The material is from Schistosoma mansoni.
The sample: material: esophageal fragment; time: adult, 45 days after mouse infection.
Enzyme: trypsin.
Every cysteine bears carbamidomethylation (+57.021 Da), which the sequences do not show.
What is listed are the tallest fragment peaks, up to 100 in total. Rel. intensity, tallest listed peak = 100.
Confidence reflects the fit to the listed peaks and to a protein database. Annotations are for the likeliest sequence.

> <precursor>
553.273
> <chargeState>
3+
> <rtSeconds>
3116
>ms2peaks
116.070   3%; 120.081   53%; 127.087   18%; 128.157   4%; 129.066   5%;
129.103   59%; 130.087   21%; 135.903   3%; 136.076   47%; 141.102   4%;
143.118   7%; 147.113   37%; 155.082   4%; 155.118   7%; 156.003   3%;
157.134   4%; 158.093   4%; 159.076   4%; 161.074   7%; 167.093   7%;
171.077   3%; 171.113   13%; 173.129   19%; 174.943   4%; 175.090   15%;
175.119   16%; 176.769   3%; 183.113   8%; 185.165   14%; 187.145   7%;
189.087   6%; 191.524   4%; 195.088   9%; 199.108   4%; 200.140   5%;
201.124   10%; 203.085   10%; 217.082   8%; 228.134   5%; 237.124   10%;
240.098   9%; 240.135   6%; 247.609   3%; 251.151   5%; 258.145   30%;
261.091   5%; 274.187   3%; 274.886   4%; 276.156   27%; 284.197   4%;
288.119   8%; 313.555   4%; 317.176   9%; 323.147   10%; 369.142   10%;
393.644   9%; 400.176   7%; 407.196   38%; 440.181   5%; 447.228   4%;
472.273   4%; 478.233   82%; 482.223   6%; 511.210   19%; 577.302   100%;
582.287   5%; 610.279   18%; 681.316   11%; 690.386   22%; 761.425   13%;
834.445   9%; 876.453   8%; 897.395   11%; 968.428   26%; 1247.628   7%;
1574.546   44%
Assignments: 147.113 = y1; 276.156 = y2; 407.196 = y3; 478.233 = y4; 577.302 = y5; 690.386 = y6; 761.425 = y7; 876.453 = y8; 511.210 = b5; 610.279 = b6; 681.316 = b7; 897.395 = b9; 968.428 = b10; 129.103 = y1-H2O; 130.087 = y1-NH3; 258.145 = y2-H2O; 582.287 = b12-NH3^2; 161.074 = a2; 143.118 = internal VA-CO; 167.093 = internal GH-CO; 171.113 = internal VA; 175.090 = internal AM-CO; 189.087 = internal TD-CO; 195.088 = internal GH; 200.140 = internal QV-CO; 203.085 = internal AM; 217.082 = internal TD; 228.134 = internal QV; 261.091 = internal ME; 284.197 = internal ALV; 288.119 = internal ATD; 323.147 = internal GHQ
Best hit: GMGHQVATDALVAMEK
Confidence in the match: firm, 99%
Alternatives: none
PTMs: none
Backbone bonds with an ion: 11 of 15
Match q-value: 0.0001
Organism: Schistosoma mansoni
Measured neutral mass: 1656.797 Da
Residues whose order the peaks leave open: G1-Q5